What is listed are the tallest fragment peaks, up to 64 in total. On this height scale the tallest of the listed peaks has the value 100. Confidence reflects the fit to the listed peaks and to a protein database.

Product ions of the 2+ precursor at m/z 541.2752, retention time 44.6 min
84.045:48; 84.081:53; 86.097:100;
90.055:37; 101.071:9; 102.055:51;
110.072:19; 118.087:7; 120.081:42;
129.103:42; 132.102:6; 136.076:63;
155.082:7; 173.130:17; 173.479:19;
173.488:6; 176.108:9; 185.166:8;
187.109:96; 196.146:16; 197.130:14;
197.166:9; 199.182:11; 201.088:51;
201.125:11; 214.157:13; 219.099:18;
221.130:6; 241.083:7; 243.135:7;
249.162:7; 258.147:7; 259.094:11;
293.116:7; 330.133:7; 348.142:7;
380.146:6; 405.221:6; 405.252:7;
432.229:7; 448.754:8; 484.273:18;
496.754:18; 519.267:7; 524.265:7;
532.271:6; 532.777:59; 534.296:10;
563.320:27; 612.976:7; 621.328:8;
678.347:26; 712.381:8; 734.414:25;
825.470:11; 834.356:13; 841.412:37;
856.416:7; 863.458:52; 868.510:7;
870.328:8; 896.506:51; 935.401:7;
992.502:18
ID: KIYESIEEA
Probability: 99%
PTMs: none
Calculated mass: 1080.5339 Da
Error: +1.8 ppm
Intensity explained: 45%
Bond coverage: 6 of 8
Protein match: Rho-associated protein kinase 2 (ROCK2, O75116)
Position in protein: 720-728
Species: Homo sapiens
Precursor neutral mass: 1080.536 Da
Peaks accounted for:
90.06  y1
219.10  y2
348.14  y3
405.25  b3
534.30  b4
621.33  b5
734.41  b6
863.46  b7
432.23  b7++
992.50  b8
496.75  b8++
201.09  y2-H2O
330.13  y3-H2O
532.27  parent-H2O++
380.15  YES internal
84.05  imm E-H2O
84.08  imm K-NH3
86.10  imm L/I
102.06  imm E
136.08  imm Y

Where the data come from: The sample was taken from Homo sapiens. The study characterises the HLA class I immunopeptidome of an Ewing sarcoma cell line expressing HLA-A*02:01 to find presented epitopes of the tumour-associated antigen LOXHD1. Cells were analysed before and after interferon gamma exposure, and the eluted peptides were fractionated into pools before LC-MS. The peptides under study were measured in the absence of a protease digestion step. The peptide ions were fragmented by HCD; the mass spectrometer was Orbitrap Fusion.